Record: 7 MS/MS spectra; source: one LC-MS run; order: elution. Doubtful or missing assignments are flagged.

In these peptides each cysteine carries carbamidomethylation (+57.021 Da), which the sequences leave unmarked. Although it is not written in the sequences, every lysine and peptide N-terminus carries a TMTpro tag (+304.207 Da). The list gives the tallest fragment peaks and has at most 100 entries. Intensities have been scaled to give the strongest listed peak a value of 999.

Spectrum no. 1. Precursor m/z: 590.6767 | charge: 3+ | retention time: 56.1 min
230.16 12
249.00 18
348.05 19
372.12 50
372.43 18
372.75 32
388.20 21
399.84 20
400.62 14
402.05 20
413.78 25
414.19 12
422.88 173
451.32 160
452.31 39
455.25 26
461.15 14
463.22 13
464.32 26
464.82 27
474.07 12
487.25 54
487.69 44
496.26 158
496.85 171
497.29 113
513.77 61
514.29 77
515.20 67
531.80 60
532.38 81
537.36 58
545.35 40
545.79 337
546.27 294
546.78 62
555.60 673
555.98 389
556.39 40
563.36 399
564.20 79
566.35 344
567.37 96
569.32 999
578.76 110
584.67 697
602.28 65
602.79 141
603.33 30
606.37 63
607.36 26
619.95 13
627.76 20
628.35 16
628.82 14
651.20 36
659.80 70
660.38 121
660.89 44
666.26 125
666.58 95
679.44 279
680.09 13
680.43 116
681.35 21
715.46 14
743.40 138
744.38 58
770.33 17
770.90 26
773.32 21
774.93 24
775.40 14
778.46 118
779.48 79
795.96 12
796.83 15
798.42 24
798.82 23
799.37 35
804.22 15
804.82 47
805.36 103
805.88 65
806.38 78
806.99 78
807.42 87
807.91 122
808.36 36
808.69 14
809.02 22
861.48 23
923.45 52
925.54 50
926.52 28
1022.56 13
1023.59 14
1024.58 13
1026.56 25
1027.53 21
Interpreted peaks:
422.88 b5 2+
451.32 y1
452.31 y1 13C
496.26 b6 2+
513.77 y6 2+
545.79 b7 2+
566.35 y2
567.37 y2 13C
584.67 p-H2O 3+
602.79 b8 2+
606.37 b3
607.36 b3 13C
679.44 y3
743.40 b4
744.38 b4 13C
778.46 y4
925.54 y5
926.52 y5 13C
1026.56 y6
Candidate: STLHTM(ox)VLDK at M+1 [high]

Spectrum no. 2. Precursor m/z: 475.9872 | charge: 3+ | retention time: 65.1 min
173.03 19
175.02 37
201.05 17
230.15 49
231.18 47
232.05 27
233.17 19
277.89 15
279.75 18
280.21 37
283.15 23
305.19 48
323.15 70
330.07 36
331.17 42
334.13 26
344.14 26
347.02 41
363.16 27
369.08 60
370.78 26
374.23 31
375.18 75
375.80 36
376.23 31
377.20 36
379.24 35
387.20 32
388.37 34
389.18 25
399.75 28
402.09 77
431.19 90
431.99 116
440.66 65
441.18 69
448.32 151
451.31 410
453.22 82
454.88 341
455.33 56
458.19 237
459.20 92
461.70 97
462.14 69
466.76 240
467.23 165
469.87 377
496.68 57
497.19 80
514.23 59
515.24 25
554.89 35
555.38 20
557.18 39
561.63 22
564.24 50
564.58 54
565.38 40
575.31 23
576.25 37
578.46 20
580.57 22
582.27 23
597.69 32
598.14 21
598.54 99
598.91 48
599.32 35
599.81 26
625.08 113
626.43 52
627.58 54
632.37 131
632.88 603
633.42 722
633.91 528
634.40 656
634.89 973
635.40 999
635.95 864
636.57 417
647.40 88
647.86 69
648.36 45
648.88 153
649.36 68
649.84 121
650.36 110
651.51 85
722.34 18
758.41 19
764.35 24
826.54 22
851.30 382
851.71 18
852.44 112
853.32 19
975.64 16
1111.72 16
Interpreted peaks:
431.19 b5 2+
451.31 y1
469.87 p-H2O 3+
633.42 a3
851.30 y5
Candidate: RISLSLK at M+1 [fairly high]

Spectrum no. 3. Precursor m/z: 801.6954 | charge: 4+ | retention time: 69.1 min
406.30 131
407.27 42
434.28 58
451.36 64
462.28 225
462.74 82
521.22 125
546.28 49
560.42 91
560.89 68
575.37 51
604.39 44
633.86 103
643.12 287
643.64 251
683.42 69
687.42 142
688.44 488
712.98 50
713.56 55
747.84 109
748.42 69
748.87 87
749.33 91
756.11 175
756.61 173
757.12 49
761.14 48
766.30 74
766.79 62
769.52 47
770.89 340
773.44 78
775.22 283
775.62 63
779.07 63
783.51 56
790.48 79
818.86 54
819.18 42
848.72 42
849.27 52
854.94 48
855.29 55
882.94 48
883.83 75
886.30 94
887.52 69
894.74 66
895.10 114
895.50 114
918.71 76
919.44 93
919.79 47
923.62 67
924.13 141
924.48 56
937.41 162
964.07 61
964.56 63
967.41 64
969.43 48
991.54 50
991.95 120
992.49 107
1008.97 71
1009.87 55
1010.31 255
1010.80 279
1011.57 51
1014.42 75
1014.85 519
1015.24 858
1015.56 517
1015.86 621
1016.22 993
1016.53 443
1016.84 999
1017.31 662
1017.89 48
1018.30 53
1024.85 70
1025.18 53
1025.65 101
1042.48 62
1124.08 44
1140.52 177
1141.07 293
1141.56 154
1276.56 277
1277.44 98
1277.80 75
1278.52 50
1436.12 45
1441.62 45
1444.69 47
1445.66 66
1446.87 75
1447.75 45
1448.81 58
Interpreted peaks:
406.30 a1
434.28 b1
462.28 b3 2+
521.22 y4
560.42 b5 2+
633.86 b6 2+
747.84 b8 2+
749.33 y6
854.94 y12 2+
895.10 b16 3+
895.50 a3
919.44 y13 2+ or y8-H2O
923.62 b3
924.13 y19 3+
937.41 y8
1010.31 b19 3+
1141.07 y17 2+
1276.56 y11
Candidate: EGKPVFVEKPLETSVEACDR at M+1 [high]

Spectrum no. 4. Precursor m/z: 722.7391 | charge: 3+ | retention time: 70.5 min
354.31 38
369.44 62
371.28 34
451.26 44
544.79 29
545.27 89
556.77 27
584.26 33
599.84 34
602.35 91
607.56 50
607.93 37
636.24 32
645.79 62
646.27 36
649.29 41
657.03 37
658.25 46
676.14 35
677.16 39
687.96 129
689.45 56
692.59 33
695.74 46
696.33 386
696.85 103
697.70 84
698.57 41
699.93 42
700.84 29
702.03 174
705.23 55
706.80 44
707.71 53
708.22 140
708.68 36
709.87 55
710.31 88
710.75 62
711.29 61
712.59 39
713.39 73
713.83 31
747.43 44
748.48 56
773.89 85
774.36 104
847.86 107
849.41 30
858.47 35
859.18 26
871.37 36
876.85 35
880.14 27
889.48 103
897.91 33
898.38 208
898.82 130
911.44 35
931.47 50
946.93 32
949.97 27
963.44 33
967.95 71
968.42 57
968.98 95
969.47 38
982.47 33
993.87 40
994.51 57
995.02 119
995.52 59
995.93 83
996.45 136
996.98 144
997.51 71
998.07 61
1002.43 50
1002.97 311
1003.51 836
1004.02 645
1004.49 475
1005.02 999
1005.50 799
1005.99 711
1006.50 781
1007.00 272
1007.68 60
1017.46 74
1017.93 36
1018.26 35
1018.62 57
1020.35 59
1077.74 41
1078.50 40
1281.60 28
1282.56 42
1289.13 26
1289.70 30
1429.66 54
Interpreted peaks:
371.28 y3
545.27 b4 2+
602.35 y5-NH3 or b5 2+
710.31 b7 2+
747.43 y6
774.36 b8 2+
847.86 b9 2+
889.48 b10-NH3 2+ or b10-H2O 2+
898.38 b10 2+
963.44 y8
996.45 b12 2+
1281.60 y11
1289.70 b6
Candidate: KFGFNSEQFTPVR at M+1 [medium]; else KFGFN(deam)SEQFTPVR [very low]
A deamidated peptide is hard to tell from a heavier isotope of the unmodified one.

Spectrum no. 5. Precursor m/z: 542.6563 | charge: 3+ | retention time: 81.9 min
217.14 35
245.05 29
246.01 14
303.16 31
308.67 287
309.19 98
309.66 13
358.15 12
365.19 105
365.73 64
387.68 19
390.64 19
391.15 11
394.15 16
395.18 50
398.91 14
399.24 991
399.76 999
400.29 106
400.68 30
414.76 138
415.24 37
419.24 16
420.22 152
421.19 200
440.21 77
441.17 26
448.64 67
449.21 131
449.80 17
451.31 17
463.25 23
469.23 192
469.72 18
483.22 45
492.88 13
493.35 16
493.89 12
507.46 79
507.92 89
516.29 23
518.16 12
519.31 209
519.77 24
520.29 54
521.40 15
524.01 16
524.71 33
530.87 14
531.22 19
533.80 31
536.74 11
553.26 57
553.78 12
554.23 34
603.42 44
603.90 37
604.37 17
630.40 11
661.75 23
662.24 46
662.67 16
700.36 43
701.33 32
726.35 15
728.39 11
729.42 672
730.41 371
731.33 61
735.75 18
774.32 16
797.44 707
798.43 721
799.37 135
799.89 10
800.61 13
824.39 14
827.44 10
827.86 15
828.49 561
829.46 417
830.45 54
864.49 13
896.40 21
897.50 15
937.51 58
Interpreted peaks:
303.16 y2
308.67 b3 2+
365.19 b4 2+
399.24 y6 2+
414.76 b5 2+
420.22 b1
440.21 y3
441.17 y3 13C
449.21 y7 2+
463.25 b6 2+
519.31 b2
553.26 y4
603.42 y10 2+
700.36 y5
729.42 b4
730.41 b4 13C
797.44 y6
828.49 b5
896.40 y7
897.50 y7 13C
Candidate: DVPLVPFLHQR at M+1 [high]

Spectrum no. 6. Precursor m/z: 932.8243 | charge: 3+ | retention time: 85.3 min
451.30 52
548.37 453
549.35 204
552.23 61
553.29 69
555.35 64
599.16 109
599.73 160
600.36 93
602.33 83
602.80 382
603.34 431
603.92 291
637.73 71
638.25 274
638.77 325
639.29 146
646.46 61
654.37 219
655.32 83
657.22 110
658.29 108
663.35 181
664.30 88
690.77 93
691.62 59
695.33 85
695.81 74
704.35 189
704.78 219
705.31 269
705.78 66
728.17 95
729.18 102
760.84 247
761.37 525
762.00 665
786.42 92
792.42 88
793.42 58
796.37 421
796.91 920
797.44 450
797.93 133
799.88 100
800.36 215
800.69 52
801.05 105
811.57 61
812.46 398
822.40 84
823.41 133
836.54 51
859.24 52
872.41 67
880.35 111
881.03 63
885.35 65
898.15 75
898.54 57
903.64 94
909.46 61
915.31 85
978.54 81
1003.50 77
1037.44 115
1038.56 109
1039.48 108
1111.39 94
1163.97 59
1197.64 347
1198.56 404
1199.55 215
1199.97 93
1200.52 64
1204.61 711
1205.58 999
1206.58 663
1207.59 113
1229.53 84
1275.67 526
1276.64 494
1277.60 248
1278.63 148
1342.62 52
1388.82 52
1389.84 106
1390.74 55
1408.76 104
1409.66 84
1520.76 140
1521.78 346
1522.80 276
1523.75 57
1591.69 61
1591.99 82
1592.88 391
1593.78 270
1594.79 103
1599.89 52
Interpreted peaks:
451.30 y1
548.37 y2
549.35 y2 13C
553.29 b2
602.80 y7 2+
638.77 b9-H2O 2+ or y8 2+
646.46 y3-NH3
654.37 b3
655.32 b3 13C
663.35 y3
664.30 y3 13C
695.33 y9 2+ or b10-H2O 2+
704.78 b10 2+
761.37 b11 2+
792.42 y4
793.42 y4 13C
796.91 b12 2+
800.36 y11 2+
822.40 b5
880.35 y12 2+
978.54 y5
1037.44 b7
1197.64 b8
1204.61 y7
1275.67 y8
1276.64 y8 13C
1388.82 y9
1520.76 b11
1591.99 b12
Candidate: FTTPASQCPIIAPEWEDPK at M+1 [fairly high]

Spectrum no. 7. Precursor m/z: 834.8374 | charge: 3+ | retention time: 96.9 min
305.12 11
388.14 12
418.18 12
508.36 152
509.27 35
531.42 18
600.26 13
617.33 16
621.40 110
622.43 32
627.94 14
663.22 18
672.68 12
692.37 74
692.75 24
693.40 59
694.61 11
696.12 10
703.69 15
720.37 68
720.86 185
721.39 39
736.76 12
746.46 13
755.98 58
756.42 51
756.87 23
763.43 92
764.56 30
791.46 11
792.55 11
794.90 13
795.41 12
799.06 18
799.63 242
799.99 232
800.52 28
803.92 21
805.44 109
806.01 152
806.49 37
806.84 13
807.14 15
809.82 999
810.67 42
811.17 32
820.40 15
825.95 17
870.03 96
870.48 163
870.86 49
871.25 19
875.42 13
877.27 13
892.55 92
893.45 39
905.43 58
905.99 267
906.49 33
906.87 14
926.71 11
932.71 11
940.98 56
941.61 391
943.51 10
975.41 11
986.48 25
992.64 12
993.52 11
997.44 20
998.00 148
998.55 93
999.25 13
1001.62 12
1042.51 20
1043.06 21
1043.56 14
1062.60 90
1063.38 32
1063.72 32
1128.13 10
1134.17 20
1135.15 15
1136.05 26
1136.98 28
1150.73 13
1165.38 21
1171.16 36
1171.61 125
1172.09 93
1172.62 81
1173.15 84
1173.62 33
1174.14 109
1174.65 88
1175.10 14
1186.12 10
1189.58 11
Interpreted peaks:
508.36 y2
509.27 y2 13C
621.40 y3
622.43 y3 13C
692.37 y4
720.37 b11 2+
755.98 b12 2+
763.43 y5
764.56 y5 13C
805.44 b13 2+
809.82 b18 3+
870.03 b14 2+
892.55 y6
893.45 y6 13C
905.99 b15 2+
940.98 b16 2+
998.00 b17 2+
1042.51 y18 2+
1062.60 y8
Candidate: LIGRPTTPLADAVEAALKG at M+1 [high]

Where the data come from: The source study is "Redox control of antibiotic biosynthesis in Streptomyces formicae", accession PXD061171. The specimen is from Streptomyces formicae. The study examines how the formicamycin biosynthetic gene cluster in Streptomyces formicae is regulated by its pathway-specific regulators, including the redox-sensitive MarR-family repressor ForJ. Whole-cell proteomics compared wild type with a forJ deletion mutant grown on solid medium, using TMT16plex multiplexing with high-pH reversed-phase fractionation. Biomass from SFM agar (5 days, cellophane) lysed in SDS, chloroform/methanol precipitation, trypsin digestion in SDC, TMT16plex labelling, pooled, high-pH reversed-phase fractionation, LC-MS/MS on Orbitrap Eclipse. Recorded for this sample: material: whole-cell biomass; medium: SFM agar; time: 5 days growth. The protein sample was treated with trypsin for digestion. Recorded with CID fragmentation (instrument: Orbitrap Eclipse). Fragment m/z values are accurate only to about 0.5.